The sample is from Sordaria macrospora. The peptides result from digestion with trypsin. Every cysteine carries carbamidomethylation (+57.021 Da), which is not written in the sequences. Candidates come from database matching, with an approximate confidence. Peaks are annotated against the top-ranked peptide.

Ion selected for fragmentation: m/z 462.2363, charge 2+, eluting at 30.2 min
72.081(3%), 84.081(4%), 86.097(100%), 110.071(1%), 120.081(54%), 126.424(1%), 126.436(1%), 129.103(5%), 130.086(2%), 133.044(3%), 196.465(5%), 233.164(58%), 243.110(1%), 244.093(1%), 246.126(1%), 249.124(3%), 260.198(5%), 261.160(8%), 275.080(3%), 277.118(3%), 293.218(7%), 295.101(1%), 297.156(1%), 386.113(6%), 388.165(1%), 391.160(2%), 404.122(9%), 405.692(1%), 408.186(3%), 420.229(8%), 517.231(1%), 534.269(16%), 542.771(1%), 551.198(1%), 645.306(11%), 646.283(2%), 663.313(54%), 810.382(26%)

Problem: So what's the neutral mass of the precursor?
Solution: By the relation M = (m/z − 1.00728) × 2, M is 922.458 Da.

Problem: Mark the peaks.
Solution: 260.198 -> y2 +LK, 420.229 -> y3 +C, 534.269 -> y4 +N, 663.313 -> y5 +E, 810.382 -> y6 +F, 405.692 -> y6²⁺, 261.160 -> b2 +LF, 129.103 -> y1-H2O, 130.086 -> y1-NH3, 645.306 -> y5-H2O, 646.283 -> y5-NH3, 233.164 -> a2, 244.093 -> EN internal, 249.124 -> FE-CO internal, 275.080 -> NC internal, 277.118 -> FE internal, 386.113 -> ENC-H2O internal, 388.165 -> NCL internal, 391.160 -> FEN internal, 404.122 -> ENC internal, 84.081 -> imm(K-NH3), 86.097 -> imm(L/I), 120.081 -> imm(F), 133.044 -> imm(C(cam))

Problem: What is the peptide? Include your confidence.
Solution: LFENCLK
Estimated confidence: confident
Alternative assignments: none